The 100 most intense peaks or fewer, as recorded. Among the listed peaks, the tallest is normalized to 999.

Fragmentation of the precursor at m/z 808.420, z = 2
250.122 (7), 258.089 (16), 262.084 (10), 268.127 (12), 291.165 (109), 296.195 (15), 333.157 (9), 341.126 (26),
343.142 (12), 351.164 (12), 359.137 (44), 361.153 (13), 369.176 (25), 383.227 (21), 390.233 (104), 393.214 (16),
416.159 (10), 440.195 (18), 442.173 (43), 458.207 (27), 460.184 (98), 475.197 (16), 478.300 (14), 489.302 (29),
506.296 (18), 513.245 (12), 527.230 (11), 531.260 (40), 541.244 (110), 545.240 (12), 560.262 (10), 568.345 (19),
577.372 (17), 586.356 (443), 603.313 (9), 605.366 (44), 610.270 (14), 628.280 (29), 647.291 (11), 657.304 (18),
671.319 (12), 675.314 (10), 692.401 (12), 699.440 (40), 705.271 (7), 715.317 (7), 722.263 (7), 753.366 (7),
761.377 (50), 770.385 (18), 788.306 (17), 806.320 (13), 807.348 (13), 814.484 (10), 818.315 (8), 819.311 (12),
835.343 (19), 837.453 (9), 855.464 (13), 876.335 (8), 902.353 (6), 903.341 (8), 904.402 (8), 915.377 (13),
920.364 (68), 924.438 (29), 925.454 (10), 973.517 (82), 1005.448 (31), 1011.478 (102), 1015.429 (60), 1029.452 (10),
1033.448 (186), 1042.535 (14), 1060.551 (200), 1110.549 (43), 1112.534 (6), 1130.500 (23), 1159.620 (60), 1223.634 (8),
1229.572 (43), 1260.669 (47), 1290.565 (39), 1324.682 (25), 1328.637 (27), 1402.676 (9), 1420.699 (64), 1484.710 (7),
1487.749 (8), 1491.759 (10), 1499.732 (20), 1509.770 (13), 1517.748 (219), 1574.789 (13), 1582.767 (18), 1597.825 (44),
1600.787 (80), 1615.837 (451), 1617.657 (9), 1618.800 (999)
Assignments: y5+ (603.31), y7+ +GT (761.38), y8+ +Y (924.44), y9+ +S (1011.48), y10+ +V (1110.55), y11+ +L (1223.63), y12+ +T (1324.68), y13+ +Y (1487.75), b3+ +KYT (393.21), b4+ +L (506.30), b5+ +V (605.37), b6+ +S (692.40), b7+ +Y (855.46), b7-H2O+ (837.45), a4+ (478.30), a5+ (577.37), p+ (1615.84)
Top hit: KYTLVSYGTGELER
Est. probability: 90%
PTMs: none | Formula: C72H114N18O24 | Theoretical neutral mass: 1614.8253 Da | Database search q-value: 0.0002 | Protein: Synaptopodin-2 (SYNPO2, Q9UMS6) | Organism: Homo sapiens | Measured neutral mass: 1614.825 Da

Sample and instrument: Material from Homo sapiens was analysed. Proteolysis: trypsin. Which instrument? timsTOF Pro. Fragment m/z values are singly charged equivalents where a charge could be assigned, and as recorded otherwise.